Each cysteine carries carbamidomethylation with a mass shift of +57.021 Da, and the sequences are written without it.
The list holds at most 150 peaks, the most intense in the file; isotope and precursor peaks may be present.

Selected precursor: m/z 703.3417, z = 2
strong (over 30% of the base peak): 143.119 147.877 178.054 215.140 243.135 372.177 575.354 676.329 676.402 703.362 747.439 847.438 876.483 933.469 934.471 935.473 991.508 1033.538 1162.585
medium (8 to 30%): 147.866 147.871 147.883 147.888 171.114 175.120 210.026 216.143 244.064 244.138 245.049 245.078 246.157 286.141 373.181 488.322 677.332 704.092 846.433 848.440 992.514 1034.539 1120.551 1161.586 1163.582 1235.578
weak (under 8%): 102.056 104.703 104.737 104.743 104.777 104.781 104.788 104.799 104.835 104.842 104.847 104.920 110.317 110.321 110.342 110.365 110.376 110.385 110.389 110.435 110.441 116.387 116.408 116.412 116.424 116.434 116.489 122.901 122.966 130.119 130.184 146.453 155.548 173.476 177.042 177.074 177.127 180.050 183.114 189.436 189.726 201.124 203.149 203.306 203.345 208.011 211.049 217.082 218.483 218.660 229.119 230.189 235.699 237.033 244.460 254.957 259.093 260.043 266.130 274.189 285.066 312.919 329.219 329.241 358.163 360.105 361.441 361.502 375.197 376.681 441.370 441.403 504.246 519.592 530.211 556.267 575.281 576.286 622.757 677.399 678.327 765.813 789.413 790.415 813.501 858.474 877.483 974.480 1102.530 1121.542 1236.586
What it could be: {"GLDEDEATSTIVR": 0.99}
Elemental formula: C57H96N16O25
Monoisotopic mass: 1404.6733 Da
Matched intensity: 28%
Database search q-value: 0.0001
Protein match: SUF system FeS cluster assembly SufBD core domain-containing protein (DVU_1021, Q72DA8)
Position in protein: 345-357
Taxon: Nitratidesulfovibrio vulgaris
Precursor neutral mass: 1404.669 Da
Assignments:
| m/z | ion |
|---|---|
| 747.439 | y7 |
| 991.508 | y9 |
| 676.402 | y6 |
| 143.119 | a2 |
| 876.483 | y8 |
| 575.354 | y5 |
| 286.141 | b3 |
| 171.114 | b2 |
| 1120.551 | y10 |
| 1235.578 | y11 |
| 175.120 | y1 |
| 992.514 | y9 isotope |
| 488.322 | y4 |
| 677.399 | y6 isotope |
| 877.483 | y8 isotope |
| 1236.586 | y11 isotope |
| 858.474 | y8-H2O |
| 360.105 | internal DED |
| 274.189 | y2 |
| 358.163 | internal LDE |
| 974.480 | y9-NH3 |
| 530.211 | b5 |
| 102.056 | Imm-E |
Looks chimeric with: LEEVSGLTAEEAR, 2+, precursor 702.35. Ions: b2 243.135, y2 246.157, b3 372.177, y3 375.197, y4 504.246, y5 575.281, y6 676.329, y7 789.413, y8 846.433, y9 933.469, y11 1161.586

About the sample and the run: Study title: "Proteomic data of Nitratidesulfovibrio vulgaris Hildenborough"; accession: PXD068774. The sample was sourced from Nitratidesulfovibrio vulgaris str. Hildenborough. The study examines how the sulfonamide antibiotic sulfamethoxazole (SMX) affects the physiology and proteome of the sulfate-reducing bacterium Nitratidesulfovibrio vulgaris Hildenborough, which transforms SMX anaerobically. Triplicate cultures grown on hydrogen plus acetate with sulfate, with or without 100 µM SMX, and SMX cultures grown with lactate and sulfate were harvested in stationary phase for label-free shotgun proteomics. Conditions of this sample: strain: Hildenborough DSM 644; material: whole cell pellet; treatment: no sulfamethoxazole; dose: 0 µM; medium: hydrogen, acetate, sulfate; time: day 31, late stationary phase; extract: tryptic digest of crude extract. The proteins were cleaved with trypsin. Run on Orbitrap Fusion, fragmented with HCD.